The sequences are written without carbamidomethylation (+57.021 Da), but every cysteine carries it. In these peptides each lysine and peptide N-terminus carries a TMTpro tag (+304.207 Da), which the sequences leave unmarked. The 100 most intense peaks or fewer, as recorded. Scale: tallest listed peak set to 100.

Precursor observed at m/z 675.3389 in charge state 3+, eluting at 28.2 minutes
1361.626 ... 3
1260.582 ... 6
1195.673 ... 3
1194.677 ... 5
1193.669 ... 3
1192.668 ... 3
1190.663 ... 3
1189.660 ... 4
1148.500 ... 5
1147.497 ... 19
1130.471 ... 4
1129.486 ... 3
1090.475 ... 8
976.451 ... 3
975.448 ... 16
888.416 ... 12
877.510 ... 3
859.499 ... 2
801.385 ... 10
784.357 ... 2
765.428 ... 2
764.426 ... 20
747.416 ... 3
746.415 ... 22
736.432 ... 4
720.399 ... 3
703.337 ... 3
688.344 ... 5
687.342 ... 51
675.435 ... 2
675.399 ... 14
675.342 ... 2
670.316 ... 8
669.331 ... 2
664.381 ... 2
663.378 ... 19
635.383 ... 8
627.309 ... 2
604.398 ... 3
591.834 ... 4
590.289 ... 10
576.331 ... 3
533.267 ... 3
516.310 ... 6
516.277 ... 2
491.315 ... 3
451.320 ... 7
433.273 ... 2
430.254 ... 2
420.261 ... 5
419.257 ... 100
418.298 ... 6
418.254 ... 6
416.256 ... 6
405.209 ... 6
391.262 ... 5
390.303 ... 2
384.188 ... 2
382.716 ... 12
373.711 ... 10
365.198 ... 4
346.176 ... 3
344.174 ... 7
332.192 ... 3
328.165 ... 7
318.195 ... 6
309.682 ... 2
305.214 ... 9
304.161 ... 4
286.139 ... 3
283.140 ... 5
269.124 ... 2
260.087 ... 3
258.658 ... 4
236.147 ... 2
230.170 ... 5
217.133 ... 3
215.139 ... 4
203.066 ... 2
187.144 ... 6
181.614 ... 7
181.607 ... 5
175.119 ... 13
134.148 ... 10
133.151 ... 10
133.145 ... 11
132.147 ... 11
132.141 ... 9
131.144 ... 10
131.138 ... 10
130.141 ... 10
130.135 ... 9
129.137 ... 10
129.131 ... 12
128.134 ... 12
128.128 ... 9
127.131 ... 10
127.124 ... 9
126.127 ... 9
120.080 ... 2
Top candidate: NPFTLGDSSNPGQTER
ID confidence: 99%
Runners-up: nothing close
Modified residues: only the fixed ones
Chemical formula: C79[13C]7H135N23[15N]2O31
Calculated monoisotopic mass: 2022.9931 Da
Precursor error: +0.9 ppm
Share of listed intensity explained: 80%
From protein: Zinc finger protein ZPR1 (ZPR1, O75312)
Protein positions: 368-383
Species: Homo sapiens
Stretches of unproven order: none
Labelled peaks: immonium F at 120.080 | tag reporter at 126.127 | tag reporter at 127.124 | tag reporter at 127.131 | tag reporter at 128.128 | tag reporter at 128.134 | tag reporter at 129.131 | tag reporter at 129.137 | tag reporter at 130.135 | tag reporter at 130.141 | tag reporter at 131.138 | tag reporter at 131.144 | tag reporter at 132.141 | tag reporter at 132.147 | tag reporter at 133.145 | tag reporter at 133.151 | tag reporter at 134.148 | y1 at 175.119 | internal-TL-CO at 187.144 | internal-DS at 203.066 | internal-TL at 215.139 | internal-GDS at 260.087 | internal-NPG at 269.124 | internal-PGQ at 283.140 | internal-LGD at 286.139 | y2 at 304.161 | tag ion at 305.214 | internal-PFT-H2O at 328.165 | y6++ at 344.174 | internal-PFT at 346.176 | internal-PGQT at 384.188 | a1 at 391.262 | y3 at 405.209 | b1 at 419.257 | b1 isotope at 420.261 | b2 at 516.310 | y4 at 533.267 | y5 at 590.289 | a3 at 635.383 | b3 at 663.378 | b3 isotope at 664.381 | precursor-H2O+++ at 669.331 | y6-NH3 at 670.316 | precursor+++ at 675.342 | y6 at 687.342 | y6 isotope at 688.344 | a4 at 736.432 | b4-H2O at 746.415 | b4-H2O isotope at 747.416 | b4 at 764.426 | b4 isotope at 765.428 | y7-NH3 at 784.357 | y7 at 801.385 | b5-H2O at 859.499 | b5 at 877.510 | y8 at 888.416 | y9 at 975.448 | y9 isotope at 976.451 | y10 at 1090.475 | y11-H2O at 1129.486 | y11-NH3 at 1130.471 | y11 at 1147.497 | y11 isotope at 1148.500 | y12 at 1260.582 | y13 at 1361.626

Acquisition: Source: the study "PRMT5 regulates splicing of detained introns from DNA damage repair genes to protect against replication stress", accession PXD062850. Species: Homo sapiens. Proteolysis: trypsin. Acquired on Orbitrap Eclipse with HCD.